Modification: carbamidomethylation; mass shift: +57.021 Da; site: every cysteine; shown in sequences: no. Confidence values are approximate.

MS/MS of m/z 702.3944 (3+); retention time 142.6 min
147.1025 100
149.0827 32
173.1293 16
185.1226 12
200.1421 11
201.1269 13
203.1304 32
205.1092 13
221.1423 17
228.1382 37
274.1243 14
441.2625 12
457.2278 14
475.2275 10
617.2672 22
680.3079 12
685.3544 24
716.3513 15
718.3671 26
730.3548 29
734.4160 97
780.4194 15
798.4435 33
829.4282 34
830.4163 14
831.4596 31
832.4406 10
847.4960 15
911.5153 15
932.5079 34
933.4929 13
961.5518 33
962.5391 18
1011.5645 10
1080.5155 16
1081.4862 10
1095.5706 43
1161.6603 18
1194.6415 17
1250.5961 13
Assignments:
* 1095.5706 = y9
* 932.5079 = y8
* 798.4435 = b7
* 831.4596 = y7
* 718.3671 = y6
* 685.3544 = b6
* 1194.6415 = y10
* 911.5153 = b8
* 780.4194 = b7-H2O
Sequence: EKADIQLLVYTIDDLIDK
Confidence in the match: probable
Mods: none
Elemental formula: C95H157N21O32
Precursor error: +14.7 ppm
Intensity explained: 25%
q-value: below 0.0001
Protein: Palmitoyl-protein thioesterase ABHD10, mitochondrial (ABHD10, Q9NUJ1)
Position in protein: 283-300
Organism: Homo sapiens
Neutral mass: 2104.161 Da
Residues the ladder does not order: E1-Q6, D13-K18
Looks chimeric with: ICEVDLVISLNIPFETLK, charge 3, m/z 701.73; its peaks: b2 274.1243, b5 617.2672, b6 730.3548, y6 734.4160, y7 847.4960, y8 961.5518, y10 1161.6603

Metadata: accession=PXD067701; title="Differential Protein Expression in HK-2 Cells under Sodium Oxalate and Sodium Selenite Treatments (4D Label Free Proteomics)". The sample was prepared from Homo sapiens. The sample: strain: HK-2; material: cells; treatment: sodium oxalate. Proteins were subjected to digestion with trypsin. Acquired on Q Exactive with HCD.